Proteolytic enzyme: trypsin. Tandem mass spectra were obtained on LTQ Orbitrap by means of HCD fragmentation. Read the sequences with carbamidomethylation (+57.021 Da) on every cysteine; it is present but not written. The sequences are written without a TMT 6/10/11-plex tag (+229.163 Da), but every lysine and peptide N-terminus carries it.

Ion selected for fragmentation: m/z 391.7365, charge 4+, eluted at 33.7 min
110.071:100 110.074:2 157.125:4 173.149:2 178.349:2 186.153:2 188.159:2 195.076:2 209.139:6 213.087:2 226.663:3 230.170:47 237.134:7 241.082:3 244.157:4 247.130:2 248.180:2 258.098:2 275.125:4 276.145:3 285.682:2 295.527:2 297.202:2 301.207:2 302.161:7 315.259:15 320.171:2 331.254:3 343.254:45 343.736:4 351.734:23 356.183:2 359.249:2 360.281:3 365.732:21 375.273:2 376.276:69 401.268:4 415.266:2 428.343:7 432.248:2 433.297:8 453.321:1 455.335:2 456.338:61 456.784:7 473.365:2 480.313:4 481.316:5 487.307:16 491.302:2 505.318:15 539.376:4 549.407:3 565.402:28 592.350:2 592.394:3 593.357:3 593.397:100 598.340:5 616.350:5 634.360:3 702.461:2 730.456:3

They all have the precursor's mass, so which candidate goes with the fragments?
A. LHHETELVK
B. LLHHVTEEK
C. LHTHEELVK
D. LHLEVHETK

B fits best. Matched b and y ions stand at 3 for A, 11 for B, 3 for C and 5 for D.

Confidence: confident
Assigned peaks:
immonium H	110.071
b3	593.397
y1	376.276
b2	456.338
cleaved tag	230.170
b1	343.254
a3	565.402
b4^2+	365.732
y2-18	487.307
a1	315.259
y2	505.318
b6-18^2+	456.784
a2	428.343
int(HV)	237.134
int(HV-28)	209.139
y3-18	616.350
int(HH)	275.125
b4^3+	244.157
b4	730.456
y3	634.360
b5^2+	415.266
b3^2+	297.202
y1-17	359.249
a4	702.461
int(HH-28)	247.130